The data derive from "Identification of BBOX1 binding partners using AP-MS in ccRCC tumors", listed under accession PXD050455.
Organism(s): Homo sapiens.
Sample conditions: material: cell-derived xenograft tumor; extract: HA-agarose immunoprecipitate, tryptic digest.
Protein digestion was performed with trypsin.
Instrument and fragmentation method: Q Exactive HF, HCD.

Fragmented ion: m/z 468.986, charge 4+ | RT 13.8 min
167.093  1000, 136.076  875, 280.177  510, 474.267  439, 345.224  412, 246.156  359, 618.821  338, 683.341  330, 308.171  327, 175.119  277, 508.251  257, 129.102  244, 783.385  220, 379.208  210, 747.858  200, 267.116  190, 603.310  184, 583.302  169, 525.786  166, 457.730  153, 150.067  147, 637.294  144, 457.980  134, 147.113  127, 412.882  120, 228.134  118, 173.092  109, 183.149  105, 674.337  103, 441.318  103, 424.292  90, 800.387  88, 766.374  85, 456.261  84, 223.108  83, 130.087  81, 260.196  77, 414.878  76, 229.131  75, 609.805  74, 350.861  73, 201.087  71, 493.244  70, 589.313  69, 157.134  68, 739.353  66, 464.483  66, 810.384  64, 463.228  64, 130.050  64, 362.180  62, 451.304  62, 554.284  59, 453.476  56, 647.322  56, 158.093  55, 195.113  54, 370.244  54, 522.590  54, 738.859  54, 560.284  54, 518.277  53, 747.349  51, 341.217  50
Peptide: (+57.02)-HIAEEADRKYEEVAR, probability 50%; else H(+57.02)IAEEADRKYEEVAR, probability 35%
The fragments leave the site open.
Observed mass: 1871.915 Da
Marked peaks for the leading candidate:
167.093  1000 a1, 136.076  875 imm(Y), 280.177  510 a2, 474.267  439 y4, 345.224  412 y3, 246.156  359 y2, 618.821  338 y10^2, 683.341  330 y11^2, 308.171  327 b2, 175.119  277 y1, 508.251  257 b4, 129.102  244 unassigned, 783.385  220 y13^2, 379.208  210 b3, 747.858  200 y12^2, 267.116  190 unassigned, 603.310  184 y5, 583.302  169 y9^2, 525.786  166 y8^2, 457.730  153 unassigned, 150.067  147 unassigned, 637.294  144 b5, 457.980  134 unassigned, 147.113  127 unassigned, 412.882  120 y10^3, 228.134  118 unassigned, 173.092  109 AE-CO internal, 183.149  105 unassigned, 674.337  103 y11-H2O^2, 441.318  103 unassigned, 424.292  90 unassigned, 800.387  88 unassigned, 766.374  85 y6, 456.261  84 y4-H2O, 223.108  83 unassigned, 130.087  81 unassigned, 260.196  77 unassigned, 414.878  76 unassigned, 229.131  75 y2-NH3, 609.805  74 unassigned, 350.861  73 y8^3, 201.087  71 AE internal, 493.244  70 unassigned, 589.313  69 unassigned, 157.134  68 unassigned, 739.353  66 y12-NH3^2, 464.483  66 parent-H2O^4, 810.384  64 unassigned, 463.228  64 unassigned, 130.050  64 unassigned, 362.180  62 unassigned, 451.304  62 unassigned, 554.284  59 b9^2, 453.476  56 unassigned, 647.322  56 unassigned, 158.093  55 y1-NH3, 195.113  54 unassigned, 370.244  54 unassigned, 522.590  54 y13^3, 738.859  54 y12-H2O^2, 560.284  54 y14^3, 518.277  53 unassigned, 747.349  51 unassigned, 341.217  50 unassigned